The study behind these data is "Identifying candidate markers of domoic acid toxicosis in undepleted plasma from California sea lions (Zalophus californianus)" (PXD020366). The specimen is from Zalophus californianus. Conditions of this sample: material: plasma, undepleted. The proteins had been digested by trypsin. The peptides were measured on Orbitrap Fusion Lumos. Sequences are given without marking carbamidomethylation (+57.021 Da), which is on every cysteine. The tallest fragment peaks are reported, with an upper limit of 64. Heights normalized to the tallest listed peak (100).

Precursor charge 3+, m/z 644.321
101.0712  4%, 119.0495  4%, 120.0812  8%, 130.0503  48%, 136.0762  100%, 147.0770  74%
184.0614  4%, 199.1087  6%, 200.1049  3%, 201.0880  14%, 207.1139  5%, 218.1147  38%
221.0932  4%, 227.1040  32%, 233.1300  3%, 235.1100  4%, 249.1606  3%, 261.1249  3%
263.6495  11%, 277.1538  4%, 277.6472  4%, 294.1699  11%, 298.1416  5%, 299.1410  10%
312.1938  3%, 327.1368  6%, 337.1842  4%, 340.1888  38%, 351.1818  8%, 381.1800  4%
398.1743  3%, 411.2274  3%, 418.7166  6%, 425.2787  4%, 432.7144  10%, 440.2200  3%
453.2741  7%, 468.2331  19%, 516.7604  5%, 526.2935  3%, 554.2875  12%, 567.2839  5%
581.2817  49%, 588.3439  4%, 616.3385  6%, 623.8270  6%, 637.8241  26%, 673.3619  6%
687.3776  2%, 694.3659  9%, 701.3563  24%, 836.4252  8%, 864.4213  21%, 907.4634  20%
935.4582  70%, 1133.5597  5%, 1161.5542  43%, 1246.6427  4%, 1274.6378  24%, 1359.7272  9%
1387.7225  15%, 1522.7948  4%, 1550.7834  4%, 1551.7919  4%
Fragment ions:
* 101.0712 = immonium Q
* 120.0812 = immonium F
* 130.0503 = y1-NH3
* 136.0762 = immonium Y
* 147.0770 = y1
* 199.1087 = internal PE-CO
* 200.1049 = y2-H2O
* 201.0880 = y2-NH3
* 207.1139 = internal YA-CO
* 218.1147 = y2
* 227.1040 = internal PE
* 233.1300 = internal PY-CO
* 235.1100 = internal YA
* 249.1606 = internal LY-CO
* 261.1249 = internal PY
* 277.1538 = internal LY
* 277.6472 = b4++
* 294.1699 = b2
* 298.1416 = internal APE
* 299.1410 = internal YY-CO
* 327.1368 = internal YY
* 340.1888 = internal PEL
* 351.1818 = b5++
* 381.1800 = y3
* 398.1743 = internal YYA
* 411.2274 = internal APEL
* 432.7144 = b6++
* 440.2200 = internal LYY
* 453.2741 = internal PELL
* 468.2331 = b7++
* 516.7604 = b8++
* 526.2935 = a4
* 554.2875 = b4
* 581.2817 = b9++
* 616.3385 = internal PELLY
* 637.8241 = b10++
* 673.3619 = a5
* 694.3659 = b11++
* 701.3563 = b5
* 836.4252 = a6
* 864.4213 = b6
* 907.4634 = a7
* 935.4582 = b7
* 1133.5597 = a9
* 1161.5542 = b9
* 1246.6427 = a10
* 1274.6378 = b10
* 1359.7272 = a11
* 1387.7225 = b11
* 1522.7948 = a12
* 1550.7834 = b12
* 1551.7919 = b12 isotope
Candidate: RHPYFYAPELLYYAQ [secure]
Calculated monoisotopic mass: 1929.9414 Da
Bonds covered: 12 of 14
Taxon: Zalophus californianus
Order not shown by the fragments: R1-H2, P3-Y4